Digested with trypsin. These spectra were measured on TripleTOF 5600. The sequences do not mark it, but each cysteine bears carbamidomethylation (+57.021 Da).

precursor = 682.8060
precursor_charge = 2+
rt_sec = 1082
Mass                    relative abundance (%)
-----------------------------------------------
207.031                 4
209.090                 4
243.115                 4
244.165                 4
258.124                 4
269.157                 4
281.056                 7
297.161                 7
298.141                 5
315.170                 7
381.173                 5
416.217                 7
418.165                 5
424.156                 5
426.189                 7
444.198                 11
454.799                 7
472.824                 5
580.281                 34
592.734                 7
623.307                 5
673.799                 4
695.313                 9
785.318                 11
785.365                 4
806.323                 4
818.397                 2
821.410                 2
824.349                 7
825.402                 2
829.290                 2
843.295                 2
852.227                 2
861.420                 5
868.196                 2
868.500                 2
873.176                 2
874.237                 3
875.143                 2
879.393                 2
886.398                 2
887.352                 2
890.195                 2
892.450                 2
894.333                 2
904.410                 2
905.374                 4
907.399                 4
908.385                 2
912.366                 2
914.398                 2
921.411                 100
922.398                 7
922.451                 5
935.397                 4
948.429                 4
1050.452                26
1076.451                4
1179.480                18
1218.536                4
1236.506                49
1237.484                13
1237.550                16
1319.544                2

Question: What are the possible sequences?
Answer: KGEEPEDYQGGR
Est. probability: 0.99

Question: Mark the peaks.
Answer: 297.161 -> b3-H2O, 298.141 -> b3-NH3, 315.170 -> b3, 580.281 -> y5, 673.799 -> parent-H2O²⁺, 695.313 -> y6, 785.318 -> b7, 824.349 -> y7, 921.411 -> y8, 1050.452 -> y9, 1076.451 -> b9, 1179.480 -> y10, 1236.506 -> y11

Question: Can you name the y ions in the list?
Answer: y5, y6, y7, y8, y9, y10 and y11.